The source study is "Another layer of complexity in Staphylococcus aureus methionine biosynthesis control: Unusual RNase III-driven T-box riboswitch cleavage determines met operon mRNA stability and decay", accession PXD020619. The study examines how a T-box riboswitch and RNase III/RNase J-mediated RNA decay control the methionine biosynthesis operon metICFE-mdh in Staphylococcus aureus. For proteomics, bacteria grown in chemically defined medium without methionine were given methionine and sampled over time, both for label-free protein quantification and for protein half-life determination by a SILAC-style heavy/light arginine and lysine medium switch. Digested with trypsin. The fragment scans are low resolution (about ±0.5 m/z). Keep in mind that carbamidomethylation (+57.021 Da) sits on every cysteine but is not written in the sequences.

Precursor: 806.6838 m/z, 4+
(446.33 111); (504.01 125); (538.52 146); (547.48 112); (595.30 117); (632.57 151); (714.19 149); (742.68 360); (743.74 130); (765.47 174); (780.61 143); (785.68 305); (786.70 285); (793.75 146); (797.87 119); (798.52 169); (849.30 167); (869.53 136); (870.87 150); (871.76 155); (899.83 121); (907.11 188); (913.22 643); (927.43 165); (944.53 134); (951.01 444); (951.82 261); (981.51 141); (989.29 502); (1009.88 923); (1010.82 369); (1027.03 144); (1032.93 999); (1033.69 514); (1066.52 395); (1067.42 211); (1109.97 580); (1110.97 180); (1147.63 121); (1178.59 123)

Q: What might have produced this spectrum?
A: KMDLPNGIHSLGYTNVPVKLDKEVEGTIR (99%)

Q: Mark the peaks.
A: y4 = 446.33 | y13^2+ = 742.68 | y15^2+ = 849.30 | y16^2+ = 899.83 | y17^2+ = 981.51 | y18^2+ = 1009.88 | y19^2+ = 1066.52 | y20^2+ = 1109.97 | y25^3+ = 913.22 | y26^3+ = 951.01 | b8 = 869.53 | b9^2+ = 504.01 | b10^2+ = 547.48 | b12^2+ = 632.57 | b13^2+ = 714.19 | b16^2+ = 870.87 | b19^2+ or y28^3+ = 1032.93 | y21^2+ or a11 = 1178.59

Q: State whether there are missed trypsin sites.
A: 3: after K1, K19 and K22.

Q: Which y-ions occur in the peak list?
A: y4, y13, y15, y16, y17, y18, y19, y20, y25 and y26.